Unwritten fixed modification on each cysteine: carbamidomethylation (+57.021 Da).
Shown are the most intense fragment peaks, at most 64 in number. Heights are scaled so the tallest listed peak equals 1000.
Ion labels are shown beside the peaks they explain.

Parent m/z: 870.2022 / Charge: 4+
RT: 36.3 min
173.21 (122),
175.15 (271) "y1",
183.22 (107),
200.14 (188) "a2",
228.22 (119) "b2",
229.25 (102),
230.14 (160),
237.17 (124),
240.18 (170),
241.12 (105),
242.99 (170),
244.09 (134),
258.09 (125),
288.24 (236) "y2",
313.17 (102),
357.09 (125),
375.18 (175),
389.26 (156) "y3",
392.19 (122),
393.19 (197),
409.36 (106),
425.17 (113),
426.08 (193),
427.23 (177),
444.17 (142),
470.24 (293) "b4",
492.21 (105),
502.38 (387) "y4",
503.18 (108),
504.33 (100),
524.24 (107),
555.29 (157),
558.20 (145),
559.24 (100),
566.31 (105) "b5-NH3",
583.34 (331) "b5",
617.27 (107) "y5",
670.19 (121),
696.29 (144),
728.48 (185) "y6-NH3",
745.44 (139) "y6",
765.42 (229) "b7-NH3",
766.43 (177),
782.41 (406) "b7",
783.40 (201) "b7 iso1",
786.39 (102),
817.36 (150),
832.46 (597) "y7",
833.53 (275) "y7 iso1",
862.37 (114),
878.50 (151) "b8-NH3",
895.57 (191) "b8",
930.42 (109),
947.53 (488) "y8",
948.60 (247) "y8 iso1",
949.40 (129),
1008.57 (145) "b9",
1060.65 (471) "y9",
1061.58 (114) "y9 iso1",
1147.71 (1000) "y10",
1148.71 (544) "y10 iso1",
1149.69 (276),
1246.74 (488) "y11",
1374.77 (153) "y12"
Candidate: LNQNIAQILEQEGFIQTYQVSLDSQDLTIR [0.99]
PTMs: none; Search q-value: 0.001; Taxon: Chlamydomonas reinhardtii; Neutral mass: 3476.780 Da

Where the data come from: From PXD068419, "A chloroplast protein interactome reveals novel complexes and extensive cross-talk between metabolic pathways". Species: Chlamydomonas reinhardtii. Sample details: material: cells; genotype: expressing Venus-3xFLAG-tagged chloroplast protein; treatment: anti-FLAG affinity purification; medium: TP medium, air bubbling, 150 umol photons m-2 s-1 light; extract: FLAG pull-down eluate, in-gel tryptic digest. Peptides were produced with trypsin as the protease. Measurements were performed with Orbitrap Fusion Lumos as the instrument. Expect fragment mass errors of up to 0.5 m/z.